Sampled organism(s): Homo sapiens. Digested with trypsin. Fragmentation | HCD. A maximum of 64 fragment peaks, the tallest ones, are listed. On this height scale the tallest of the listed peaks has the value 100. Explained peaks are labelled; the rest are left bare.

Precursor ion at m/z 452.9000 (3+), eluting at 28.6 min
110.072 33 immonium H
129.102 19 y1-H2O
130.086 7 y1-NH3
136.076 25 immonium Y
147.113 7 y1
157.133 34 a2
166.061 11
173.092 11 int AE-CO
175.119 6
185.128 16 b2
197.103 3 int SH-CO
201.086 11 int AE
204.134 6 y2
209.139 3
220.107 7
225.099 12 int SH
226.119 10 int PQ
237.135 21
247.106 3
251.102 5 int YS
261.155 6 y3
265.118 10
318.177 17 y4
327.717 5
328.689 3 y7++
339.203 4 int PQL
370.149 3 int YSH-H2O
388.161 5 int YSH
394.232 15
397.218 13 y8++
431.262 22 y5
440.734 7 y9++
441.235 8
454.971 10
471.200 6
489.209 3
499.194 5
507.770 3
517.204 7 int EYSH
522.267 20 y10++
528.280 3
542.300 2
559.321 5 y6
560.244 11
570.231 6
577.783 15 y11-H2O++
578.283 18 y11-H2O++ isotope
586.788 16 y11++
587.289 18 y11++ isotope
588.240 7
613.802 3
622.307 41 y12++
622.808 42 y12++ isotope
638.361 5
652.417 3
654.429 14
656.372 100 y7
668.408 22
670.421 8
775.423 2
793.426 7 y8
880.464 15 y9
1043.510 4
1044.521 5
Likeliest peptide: IAEYSHPQLGGGK
Reliability: firm
Modified residues: none; Precursor error: -3.8 ppm; Backbone bonds with an ion: 12 of 12; Protein match: Protocadherin-17 (PCDH17, O14917); Location: 744-756; Taxon: Homo sapiens; Observed mass: 1355.678 Da; Residues the ladder does not order: none